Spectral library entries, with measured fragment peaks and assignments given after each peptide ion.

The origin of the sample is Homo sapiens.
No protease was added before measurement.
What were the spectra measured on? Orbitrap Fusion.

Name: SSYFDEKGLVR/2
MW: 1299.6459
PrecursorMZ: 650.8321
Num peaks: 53
106.25 2
120.08 7 immonium F
122.11 2
124.37 3
129.10 14
129.19 3
129.56 3
129.57 3
134.03 3
134.17 4
136.08 55 immonium Y
147.11 3
167.06 5
173.44 5
173.45 33
175.07 4 b2
175.12 7 y1
185.12 5
210.89 5
223.11 5
225.04 10
283.14 6
283.72 4
314.89 4
315.48 8
315.50 11
315.53 5
320.12 22 b3-H2O
338.14 7 b3
355.07 10
359.03 87
419.99 6
420.03 8
420.06 6
420.10 5
429.09 11
444.29 16 y4
482.27 8 y8++
552.30 10
563.80 11 y9++
568.13 6
572.39 30 y5
586.68 7
644.83 6
701.43 42 y6
784.67 6
812.75 7
816.46 84 y7
876.32 12
876.42 8
876.51 8
963.53 100 y8
1126.60 21 y9
Estimated confidence: confident

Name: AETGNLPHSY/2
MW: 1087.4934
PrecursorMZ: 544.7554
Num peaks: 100
101.07 3
102.05 25 immonium E
110.06 2
110.07 10 immonium H
129.10 8
131.08 3 internal TG-CO
136.08 3 immonium Y
138.05 2
155.08 21
159.08 6 internal TG
172.07 6 internal GN
173.09 80 a2
182.08 6 y1
185.09 2
195.08 3
200.14 2
201.09 53 b2
207.12 13 internal PH-CO
213.09 4 internal ET-H2O
225.10 6 internal HS
231.10 2 internal ET
235.12 78 internal PH
240.10 3
240.13 3
242.15 3
255.11 3 internal TGN-H2O
255.13 2
269.11 8 y2
273.12 14 internal TGN
281.12 2
283.10 3
285.16 4 internal GNL
302.14 3 b3
322.15 10 internal PHS
331.12 11
339.13 3
340.16 3
341.15 2 b4-H2O
348.20 3 internal LPH
358.21 3
360.22 2
366.14 7
368.19 3
384.15 2
386.20 3 internal TGNL
388.16 12 y3-H2O
406.17 29 y3
410.17 4
416.16 17
428.18 4
435.24 2 internal LPHS
438.16 3
445.22 3
456.17 4 b5-NH3
472.25 4
478.24 3
479.22 2
485.21 37 y4-H2O
491.27 2
497.24 3
502.24 2
503.23 100 y4
519.27 4
550.26 2
568.27 4 b6-H2O
571.32 4
572.32 7
589.27 2
592.32 4
598.30 2 y5-H2O
602.31 2
603.29 2
606.30 5
616.31 14 y5
620.32 7
626.29 3
645.38 4
672.39 3
679.36 3
689.34 2
699.38 3
700.38 11
707.35 7
713.33 4 y6-NH3
730.35 11 y6
752.34 2
756.41 3
769.36 4 y7-H2O
770.35 12 y7-NH3
787.37 27 y7
798.34 3
800.45 5
828.44 4
853.39 3
870.41 7 y8-H2O
871.40 5 y8-NH3
888.42 41 y8
898.41 2
999.45 3 y9-H2O
1087.65 6
Estimated confidence: confident